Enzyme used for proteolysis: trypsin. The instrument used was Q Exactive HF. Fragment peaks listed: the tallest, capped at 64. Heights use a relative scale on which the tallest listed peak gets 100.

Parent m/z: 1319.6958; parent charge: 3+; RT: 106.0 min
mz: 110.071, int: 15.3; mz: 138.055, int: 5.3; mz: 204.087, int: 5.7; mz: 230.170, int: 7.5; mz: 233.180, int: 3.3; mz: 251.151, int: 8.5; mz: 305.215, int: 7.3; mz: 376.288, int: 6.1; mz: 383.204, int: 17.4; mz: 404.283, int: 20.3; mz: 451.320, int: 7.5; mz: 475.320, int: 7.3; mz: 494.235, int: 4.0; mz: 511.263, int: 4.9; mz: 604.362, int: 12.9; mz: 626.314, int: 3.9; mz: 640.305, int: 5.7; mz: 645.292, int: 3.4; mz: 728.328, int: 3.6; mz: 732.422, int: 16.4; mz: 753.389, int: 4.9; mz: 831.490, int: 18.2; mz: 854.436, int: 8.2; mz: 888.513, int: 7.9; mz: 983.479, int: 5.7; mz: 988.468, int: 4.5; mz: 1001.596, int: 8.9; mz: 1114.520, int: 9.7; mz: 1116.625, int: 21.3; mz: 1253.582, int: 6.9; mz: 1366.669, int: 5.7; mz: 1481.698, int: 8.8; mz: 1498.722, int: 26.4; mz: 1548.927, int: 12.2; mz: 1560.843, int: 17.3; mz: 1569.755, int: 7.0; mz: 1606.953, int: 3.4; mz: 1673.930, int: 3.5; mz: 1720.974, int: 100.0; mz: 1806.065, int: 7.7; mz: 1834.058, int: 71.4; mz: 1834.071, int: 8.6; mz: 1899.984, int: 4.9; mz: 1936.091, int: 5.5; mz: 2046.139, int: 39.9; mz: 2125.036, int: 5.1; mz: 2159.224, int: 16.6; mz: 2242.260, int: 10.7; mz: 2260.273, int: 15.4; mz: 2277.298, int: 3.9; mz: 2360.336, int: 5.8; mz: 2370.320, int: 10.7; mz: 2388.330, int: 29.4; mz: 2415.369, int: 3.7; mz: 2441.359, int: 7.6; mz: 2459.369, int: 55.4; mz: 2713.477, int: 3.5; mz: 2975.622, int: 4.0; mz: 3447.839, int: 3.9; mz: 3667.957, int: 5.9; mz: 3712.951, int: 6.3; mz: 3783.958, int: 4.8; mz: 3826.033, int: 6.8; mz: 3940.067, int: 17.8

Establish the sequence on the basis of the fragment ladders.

Precursor (3+) at m/z 1319.6958: neutral mass 3956.066 Da.

y ladder, read from the C-terminal end, beginning with water plus a proton (19.018):
y(n) 383.204: +364.186 = a gap, left open
y(n) 511.263: +128.059 = Q
y(n) 640.305: +129.042 = E
y(n) 753.389: +113.084 = L/I
y(n) 854.436: +101.047 = T
y(n) 983.479: +129.043 = E
y(n) 1114.520: +131.041 = M
y(n) 1498.722: +384.202 = a gap, left open
y(n) 1569.755: +71.033 = A
The gap from the last y ion to the whole peptide (MH+) is 2387.32, which corresponds to a gap, left open

The b series goes from the N-terminus, and its starting value is a proton (1.007):
b1 404.283: +403.276 = V with the terminal +304.21
b2 475.320: +71.037 = A
b3 604.362: +129.042 = E
b4 732.422: +128.060 = Q
b5 831.490: +99.068 = V
b6 888.513: +57.023 = G
b7 1001.596: +113.083 = L/I
b8 1116.625: +115.029 = D
b9 1548.927: +432.302 = K(+304.21)
b11 1720.974: +172.047 = a gap consistent with D + G
b12 1834.058: +113.084 = L/I
b14 2046.139: +212.081 = a gap consistent with D + P
b15 2159.224: +113.085 = L/I
b16 2260.273: +101.049 = T
b17 2388.330: +128.057 = Q
b18 2459.369: +71.039 = A

These singly charged ions give only part of the sequence: (+304.21)-VAEQVGLDK(+304.21)[gap 172.047]L[gap 212.081]LTQA[gap 384.202]METLEQ[gap 364.186]. Each L may be isoleucine.

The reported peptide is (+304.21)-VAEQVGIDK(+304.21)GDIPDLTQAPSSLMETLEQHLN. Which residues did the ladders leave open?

The gap of 172.047 is GD, calculated 172.048.
The gap of 212.081 is PD, calculated 212.080.
The gap of 384.202 is PSSL, calculated 384.201.
The gap of 364.186 is HLN, calculated 364.186.
Peptide mass: 3956.070 Da (calculated).

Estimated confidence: confident
Marked peaks: {"110.071": "imm H", "251.151": "int HL", "305.215": "cleaved tag", "376.288": "a(1)", "383.204": "y(3)", "404.283": "b(1)", "475.320": "b(2)", "494.235": "y(4)-NH3", "511.263": "y(4)", "604.362": "b(3)", "626.314": "int PDLTQA", "640.305": "y(5)", "645.292": "int PSSLME", "732.422": "b(4)", "753.389": "y(6)", "831.490": "b(5)", "854.436": "y(7)", "888.513": "b(6)", "983.479": "y(8)", "1001.596": "b(7)", "1114.520": "y(9)", "1116.625": "b(8)", "1481.698": "y(13)-NH3", "1498.722": "y(13)", "1548.927": "b(9)", "1569.755": "y(14)", "1720.974": "b(11)", "1806.065": "a(12)", "1834.058": "b(12)", "2046.139": "b(14)", "2159.224": "b(15)", "2242.260": "b(16)-H2O", "2260.273": "b(16)", "2360.336": "a(17)", "2370.320": "b(17)-H2O", "2388.330": "b(17)", "2441.359": "b(18)-H2O", "2459.369": "b(18)", "2713.477": "b(21)-NH3"}